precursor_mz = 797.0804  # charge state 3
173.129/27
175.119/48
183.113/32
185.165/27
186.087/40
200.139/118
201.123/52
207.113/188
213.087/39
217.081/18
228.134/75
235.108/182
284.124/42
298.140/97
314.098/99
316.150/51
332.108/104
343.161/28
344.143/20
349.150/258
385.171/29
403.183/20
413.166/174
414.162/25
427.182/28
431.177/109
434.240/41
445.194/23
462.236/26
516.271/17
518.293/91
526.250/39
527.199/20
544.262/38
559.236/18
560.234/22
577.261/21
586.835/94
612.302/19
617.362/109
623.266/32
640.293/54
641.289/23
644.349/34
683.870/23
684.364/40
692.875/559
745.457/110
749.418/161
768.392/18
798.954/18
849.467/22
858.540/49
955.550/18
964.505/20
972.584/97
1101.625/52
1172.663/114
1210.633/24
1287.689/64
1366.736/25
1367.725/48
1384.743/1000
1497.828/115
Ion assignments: 173.129 = internal-TV-CO; 175.119 = y1; 183.113 = internal-TV-H2O; 186.087 = internal-AN; 200.139 = internal-NL-CO; 201.123 = internal-TV; 207.113 = a2; 213.087 = internal-PD; 217.081 = internal-DT; 228.134 = internal-NL; 235.108 = b2; 284.124 = internal-PDA; 298.140 = internal-DTV-H2O; 314.098 = internal-DDT-H2O; 316.150 = internal-DTV; 332.108 = internal-DDT; 343.161 = internal-NLD; 344.143 = internal-LDD; 349.150 = b3; 413.166 = internal-PDAE; 431.177 = internal-DDTV; 434.240 = a4; 445.194 = internal-LDDT; 462.236 = b4; 518.293 = y4; 560.234 = b5-NH3; 577.261 = b5; 586.835 = y10++; 617.362 = y5; 640.293 = internal-PDAENL; 644.349 = y11++; 683.870 = y12-H2O++; 684.364 = y12-NH3++; 692.875 = y12++; 745.457 = y6; 749.418 = y13++; 798.954 = y14++; 849.467 = y15++; 858.540 = y7; 955.550 = y8-NH3; 964.505 = y17++; 972.584 = y8; 1101.625 = y9; 1172.663 = y10; 1287.689 = y11; 1366.736 = y12-H2O; 1367.725 = y12-NH3; 1384.743 = y12; 1497.828 = y13
Proposed peptide: YANLDDTVIPDAENLKVTLER
Certainty: almost certain, 99%
Lower-ranked matches: none in contention
Modifications: none
Molecular formula: C104H169N27O37
Error: +0.9 ppm
Bond coverage: 17 of 20
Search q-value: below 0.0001
Source protein: 2,3-bisphosphoglycerate-dependent phosphoglycerate mutase (gpmA, P59161)
Location: 138-158
Neutral mass: 2388.219 Da

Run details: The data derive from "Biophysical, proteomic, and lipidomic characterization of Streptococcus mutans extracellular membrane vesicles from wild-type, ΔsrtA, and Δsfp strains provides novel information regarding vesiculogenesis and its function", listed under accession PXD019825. The sample is from Streptococcus mutans serotype C. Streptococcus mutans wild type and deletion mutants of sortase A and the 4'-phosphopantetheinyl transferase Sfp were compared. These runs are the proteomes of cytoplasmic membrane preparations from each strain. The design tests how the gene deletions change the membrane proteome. Recorded for this sample: material: cytoplasmic membrane; medium: Terleckyj defined medium; genotype: wild type. Digest: trypsin. Data were collected on Q Exactive HF.